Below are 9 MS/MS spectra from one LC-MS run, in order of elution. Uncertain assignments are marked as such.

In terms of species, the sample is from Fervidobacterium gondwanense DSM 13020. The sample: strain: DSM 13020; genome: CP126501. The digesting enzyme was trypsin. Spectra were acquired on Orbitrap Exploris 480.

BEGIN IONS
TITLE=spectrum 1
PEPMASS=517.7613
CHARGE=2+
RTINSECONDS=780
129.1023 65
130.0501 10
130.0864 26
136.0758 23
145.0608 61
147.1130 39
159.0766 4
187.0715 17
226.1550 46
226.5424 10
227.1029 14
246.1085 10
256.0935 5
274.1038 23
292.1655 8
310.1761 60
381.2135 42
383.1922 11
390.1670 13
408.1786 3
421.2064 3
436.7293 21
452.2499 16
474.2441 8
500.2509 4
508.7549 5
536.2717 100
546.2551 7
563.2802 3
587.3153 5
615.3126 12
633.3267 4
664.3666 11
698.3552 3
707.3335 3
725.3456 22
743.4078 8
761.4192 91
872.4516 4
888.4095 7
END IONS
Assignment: SGEPKPEYK (very strong)
Ions assigned: 129.1023 y_1-H2O, 130.0864 y_1-NH3, 136.0758 imm(Y), 145.0608 b_2, 147.1130 y_1, 159.0766 int(GE-CO), 187.0715 int(GE), 226.1550 int(PK), 227.1029 int(EP), 246.1085 a_3, 256.0935 b_3-H2O, 274.1038 b_3, 292.1655 y_2-H2O, 310.1761 y_2, 381.2135 y_6^2, 390.1670 int(PEY), 421.2064 y_3-H2O, 436.7293 y_7-H2O^2, 452.2499 int(EPKP), 474.2441 y_8^2, 508.7549 precursor-H2O^2, 536.2717 y_4, 615.3126 int(PKPEY), 664.3666 y_5, 707.3335 b_7-H2O, 725.3456 b_7, 743.4078 y_6-H2O, 761.4192 y_6, 872.4516 y_7-H2O, 888.4095 b_8

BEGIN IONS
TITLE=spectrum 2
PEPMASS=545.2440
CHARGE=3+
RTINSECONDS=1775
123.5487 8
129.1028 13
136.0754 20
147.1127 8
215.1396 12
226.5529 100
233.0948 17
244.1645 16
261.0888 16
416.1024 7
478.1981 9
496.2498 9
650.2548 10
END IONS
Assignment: MEIDYEQTQDHPK (strong)
Ions assigned: 129.1028 y_1-H2O, 136.0754 imm(Y), 147.1127 y_1, 233.0948 a_2, 244.1645 y_2, 261.0888 b_2, 496.2498 y_4

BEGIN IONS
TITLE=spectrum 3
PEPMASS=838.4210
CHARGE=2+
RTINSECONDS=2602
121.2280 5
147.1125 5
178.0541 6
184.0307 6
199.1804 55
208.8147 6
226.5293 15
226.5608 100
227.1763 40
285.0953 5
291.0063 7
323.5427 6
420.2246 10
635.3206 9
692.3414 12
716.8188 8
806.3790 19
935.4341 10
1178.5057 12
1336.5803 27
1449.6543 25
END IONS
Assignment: IILGTNEENGSQC[+57.0215]LK (very strong)
Ions assigned: 147.1125 y_1, 199.1804 a_2, 227.1763 b_2, 420.2246 y_3, 635.3206 y_5, 692.3414 y_6, 716.8188 y_13-NH3^2, 806.3790 y_7, 935.4341 y_8, 1178.5057 y_10, 1336.5803 y_12, 1449.6543 y_13

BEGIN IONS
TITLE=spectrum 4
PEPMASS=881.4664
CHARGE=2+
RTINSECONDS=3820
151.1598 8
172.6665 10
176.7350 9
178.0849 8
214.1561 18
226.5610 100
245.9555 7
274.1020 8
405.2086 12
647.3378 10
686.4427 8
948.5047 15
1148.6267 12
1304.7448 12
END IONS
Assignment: QLSEGVSLTTVELSNGK (strong)
Ions assigned: 214.1561 a_2, 274.1020 int(SEG), 405.2086 y_4, 647.3378 y_6, 948.5047 y_9, 1148.6267 y_11

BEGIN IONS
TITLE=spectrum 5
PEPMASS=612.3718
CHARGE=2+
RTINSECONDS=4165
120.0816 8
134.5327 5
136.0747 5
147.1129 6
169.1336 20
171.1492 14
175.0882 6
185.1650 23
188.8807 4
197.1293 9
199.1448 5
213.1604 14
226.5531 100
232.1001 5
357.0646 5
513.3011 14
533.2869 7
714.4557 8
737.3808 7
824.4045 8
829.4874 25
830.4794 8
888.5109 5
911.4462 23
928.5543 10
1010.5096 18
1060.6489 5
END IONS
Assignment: VVPVDLNAIGVK (strong)
Ions assigned: 147.1129 y_1, 171.1492 a_2, 199.1448 b_2, 513.3011 y_10^2, 714.4557 y_7, 829.4874 y_8, 928.5543 y_9
Likely co-fragmented peptide: LVVSSGFGGMLR/2 at m/z 611.83, with 213.1604 b_2, 533.2869 y_5, 737.3808 y_7, 911.4462 y_9, 1010.5096 y_10

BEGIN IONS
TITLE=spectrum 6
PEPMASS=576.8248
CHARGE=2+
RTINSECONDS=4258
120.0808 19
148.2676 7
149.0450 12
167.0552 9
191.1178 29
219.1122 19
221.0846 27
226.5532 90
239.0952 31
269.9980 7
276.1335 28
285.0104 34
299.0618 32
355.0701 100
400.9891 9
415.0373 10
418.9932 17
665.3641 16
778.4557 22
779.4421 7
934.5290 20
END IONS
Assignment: AFGVLGGYIAGK (strong)
Ions assigned: 120.0808 imm(F), 191.1178 a_2, 219.1122 b_2, 276.1335 b_3, 665.3641 y_7, 778.4557 y_8, 934.5290 y_10

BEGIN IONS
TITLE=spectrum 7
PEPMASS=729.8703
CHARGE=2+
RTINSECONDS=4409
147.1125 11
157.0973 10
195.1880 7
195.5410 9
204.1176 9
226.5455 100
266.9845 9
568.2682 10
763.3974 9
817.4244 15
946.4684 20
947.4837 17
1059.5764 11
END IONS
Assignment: VGENLEEDIEAIK (strong)
Ions assigned: 147.1125 y_1, 157.0973 b_2, 817.4244 y_7, 946.4684 y_8

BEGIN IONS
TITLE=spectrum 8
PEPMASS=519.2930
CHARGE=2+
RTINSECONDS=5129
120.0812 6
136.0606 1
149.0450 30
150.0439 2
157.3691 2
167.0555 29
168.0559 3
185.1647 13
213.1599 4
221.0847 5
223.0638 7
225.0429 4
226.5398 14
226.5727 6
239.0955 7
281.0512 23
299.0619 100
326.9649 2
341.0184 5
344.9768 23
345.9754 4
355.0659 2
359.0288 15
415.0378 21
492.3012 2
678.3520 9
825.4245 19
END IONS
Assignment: LVFGELFGR (strong)
Ions assigned: 120.0812 imm(F), 185.1647 a_2, 213.1599 b_2, 492.3012 y_4, 678.3520 y_6, 825.4245 y_7

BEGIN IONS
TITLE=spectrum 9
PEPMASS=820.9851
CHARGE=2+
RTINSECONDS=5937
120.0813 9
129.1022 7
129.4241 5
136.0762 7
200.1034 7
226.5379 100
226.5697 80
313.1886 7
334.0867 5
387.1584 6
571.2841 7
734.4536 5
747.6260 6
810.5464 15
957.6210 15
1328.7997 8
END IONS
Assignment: IAQEEIFGPVLAIIK (weak)
Ions assigned: 120.0813 imm(F), 129.1022 y_1-H2O, 313.1886 b_3, 810.5464 y_8, 957.6210 y_9, 1328.7997 y_12